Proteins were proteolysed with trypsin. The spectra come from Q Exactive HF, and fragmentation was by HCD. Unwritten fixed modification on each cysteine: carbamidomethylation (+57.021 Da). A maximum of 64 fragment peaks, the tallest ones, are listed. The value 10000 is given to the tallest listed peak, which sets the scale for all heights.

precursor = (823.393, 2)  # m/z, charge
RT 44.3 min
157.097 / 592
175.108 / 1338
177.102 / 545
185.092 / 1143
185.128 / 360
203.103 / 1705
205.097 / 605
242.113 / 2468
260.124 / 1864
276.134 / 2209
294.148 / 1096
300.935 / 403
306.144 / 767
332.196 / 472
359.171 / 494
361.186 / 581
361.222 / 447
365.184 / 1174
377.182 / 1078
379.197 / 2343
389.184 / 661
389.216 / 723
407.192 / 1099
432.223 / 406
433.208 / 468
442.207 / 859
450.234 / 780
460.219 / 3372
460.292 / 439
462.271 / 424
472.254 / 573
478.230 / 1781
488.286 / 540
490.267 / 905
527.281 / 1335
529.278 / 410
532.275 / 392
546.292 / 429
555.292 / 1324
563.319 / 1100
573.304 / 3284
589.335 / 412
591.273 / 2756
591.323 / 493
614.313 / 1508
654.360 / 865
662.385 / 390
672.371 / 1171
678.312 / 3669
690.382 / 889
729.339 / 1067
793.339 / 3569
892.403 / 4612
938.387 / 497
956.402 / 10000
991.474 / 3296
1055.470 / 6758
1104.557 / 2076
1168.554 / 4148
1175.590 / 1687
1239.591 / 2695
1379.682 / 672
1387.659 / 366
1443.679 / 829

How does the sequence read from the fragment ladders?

The neutral mass of the precursor (m/z 823.393, 2+) is 1644.771 Da.

Here is the y series, read from the C-terminus and starting from water plus a proton (19.018):
y2 294.148: +275.130 = a gap that could be F + Q, or K + M(+15.99)
y3 365.184: +71.036 = A
y ion 678.312: +313.128 = an unread stretch
y ion 793.339: +115.027 = D
y ion 956.402: +163.063 = Y
y ion 1055.470: +99.068 = V
y ion 1168.554: +113.084 = L/I
y ion 1239.591: +71.037 = A
y ion 1443.679: +204.088 = a gap that could be F + G
From the final y ion to the full peptide (MH+): 202.10 = a mass that would fit T + T

b series from the N-terminal end, starting value H+ (1.007):
b2 203.103: +202.096 = a gap that could be A + M, or T + T
b3 260.124: +57.021 = G
b4 407.192: +147.068 = F
b5 478.230: +71.038 = A
b7 690.382: +212.152 = a gap that could be L/I + V

What the steps support is <202.096>GFALVYD<313.128>A<275.130>; they leave the rest open. Mass does not tell L from I, so L stands for either.

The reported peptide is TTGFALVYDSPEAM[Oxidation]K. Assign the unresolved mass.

202.096 = TT (calculated 202.095)
313.128 = SPE (calculated 313.127)
275.130 = M[Oxidation]K (calculated 275.130)
Total: 1644.771 Da calculated, 1644.771 Da from the precursor.

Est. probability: 99%
Fragment matches:
175.108: a2
177.102: internal GF-CO
185.092: b2-H2O
185.128: internal AL
203.103: b2
205.097: internal GF
242.113: b3-H2O
260.124: b3
276.134: internal GFA
294.148: y2
306.144: internal TGF
332.196: internal FAL
365.184: y3
377.182: internal TGFA
379.197: a4
389.184: b4-H2O
389.216: internal GFAL
407.192: b4
450.234: a5
460.219: b5-H2O
478.230: b5
527.281: y5-CH4SO
573.304: b6-H2O
614.313: y6-CH4SO
662.385: a7
672.371: b7-H2O
678.312: y6
690.382: b7
729.339: y7-CH4SO
793.339: y7
892.403: y8-CH4SO
938.387: y8-H2O
956.402: y8
991.474: y9-CH4SO
1055.470: y9
1104.557: y10-CH4SO
1168.554: y10
1175.590: y11-CH4SO
1239.591: y11
1379.682: y13-CH4SO
1443.679: y13